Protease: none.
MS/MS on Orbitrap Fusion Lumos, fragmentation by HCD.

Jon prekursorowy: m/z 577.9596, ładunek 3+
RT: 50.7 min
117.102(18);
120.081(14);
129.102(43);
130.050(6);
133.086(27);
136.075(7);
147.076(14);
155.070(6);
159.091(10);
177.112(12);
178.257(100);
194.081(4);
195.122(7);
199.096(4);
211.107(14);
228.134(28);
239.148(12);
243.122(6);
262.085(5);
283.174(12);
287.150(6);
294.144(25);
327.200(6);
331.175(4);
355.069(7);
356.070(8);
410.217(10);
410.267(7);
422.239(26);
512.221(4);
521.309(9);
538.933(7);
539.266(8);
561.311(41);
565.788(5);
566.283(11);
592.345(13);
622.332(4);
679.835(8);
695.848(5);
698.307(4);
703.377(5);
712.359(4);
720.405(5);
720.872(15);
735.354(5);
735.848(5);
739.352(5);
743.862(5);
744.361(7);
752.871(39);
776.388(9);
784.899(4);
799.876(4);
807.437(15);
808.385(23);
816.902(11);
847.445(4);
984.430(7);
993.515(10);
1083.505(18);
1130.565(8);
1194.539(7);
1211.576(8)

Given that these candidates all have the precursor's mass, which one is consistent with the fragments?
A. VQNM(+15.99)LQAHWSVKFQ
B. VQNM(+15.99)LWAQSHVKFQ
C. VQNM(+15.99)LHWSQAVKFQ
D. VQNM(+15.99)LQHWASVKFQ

C fits best. Per candidate, the matched b and y ions number 12 for A, 12 for B, 16 for C and 12 for D.

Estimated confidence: almost certain
Annotation:
ion	m/z
imm F	120.08
y1-NH3	130.05
y1	147.08
imm W	159.09
b2-NH3	211.11
b2	228.13
internal NM(+15.99)	262.09
y2	294.14
y3	422.24
y4	521.31
y9(2+)	565.79
y5	592.35
y10(2+)	622.33
y11(2+)	695.85
y6-NH3	703.38
y6	720.41
y12-CH4SO(2+)	720.87
b6	739.35
y12-H2O(2+)	743.86
y12-NH3(2+)	744.36
y12(2+)	752.87
y13-CH4SO(2+)	784.90
y7	807.44
y13-NH3(2+)	808.39
y13(2+)	816.90
y8	993.52
y9	1130.57
b10-NH3	1194.54